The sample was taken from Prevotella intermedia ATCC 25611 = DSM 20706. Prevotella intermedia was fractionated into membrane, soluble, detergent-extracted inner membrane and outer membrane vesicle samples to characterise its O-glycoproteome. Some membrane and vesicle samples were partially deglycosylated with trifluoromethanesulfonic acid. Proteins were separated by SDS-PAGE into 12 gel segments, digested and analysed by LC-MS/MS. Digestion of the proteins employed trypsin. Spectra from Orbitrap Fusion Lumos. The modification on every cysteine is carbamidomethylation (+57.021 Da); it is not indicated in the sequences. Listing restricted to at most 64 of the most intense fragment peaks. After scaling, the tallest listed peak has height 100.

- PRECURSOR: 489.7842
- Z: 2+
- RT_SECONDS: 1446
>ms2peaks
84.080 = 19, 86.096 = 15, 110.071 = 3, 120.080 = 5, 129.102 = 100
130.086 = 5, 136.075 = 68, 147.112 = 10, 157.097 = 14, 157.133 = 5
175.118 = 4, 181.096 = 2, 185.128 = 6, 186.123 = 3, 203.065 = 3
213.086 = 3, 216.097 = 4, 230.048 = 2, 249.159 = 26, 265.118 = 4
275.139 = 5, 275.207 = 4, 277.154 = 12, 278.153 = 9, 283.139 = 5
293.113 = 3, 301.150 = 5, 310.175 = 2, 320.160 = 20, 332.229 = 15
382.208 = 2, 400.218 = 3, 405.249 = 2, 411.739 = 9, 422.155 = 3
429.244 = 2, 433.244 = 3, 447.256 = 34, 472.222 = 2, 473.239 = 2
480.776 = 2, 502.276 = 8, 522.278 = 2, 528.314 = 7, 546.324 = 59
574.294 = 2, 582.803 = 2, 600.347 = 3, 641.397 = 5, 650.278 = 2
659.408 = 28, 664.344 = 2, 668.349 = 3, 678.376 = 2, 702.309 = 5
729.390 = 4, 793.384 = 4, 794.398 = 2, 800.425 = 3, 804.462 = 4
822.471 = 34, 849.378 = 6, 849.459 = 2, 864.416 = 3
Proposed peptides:
- GVYIVN(+0.98)GKK [99%]
Modifications: deamidation on N6
Precursor error: -0.8 ppm
Explained intensity: 78%
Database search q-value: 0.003
Measured neutral mass: 977.554 Da
Order taken from the database: G1-V2
Fragment ions:
mz,ion
84.080,imm(K-17)
86.096,imm(L/I)
129.102,a2
130.086,y1-17
136.075,imm(Y)
147.112,y1
157.097,b2
186.123,int(GK)
249.159,int(YI-28)
275.207,y2
277.154,int(YI)
301.150,int(N(+0.98)GK)
320.160,b3
332.229,y3
400.218,int(VN(+0.98)GK)
405.249,a4
411.739,y7^2
429.244,y4-18
433.244,b4
447.256,y4
480.776,parent-18^2
546.324,y5
659.408,y6
822.471,y7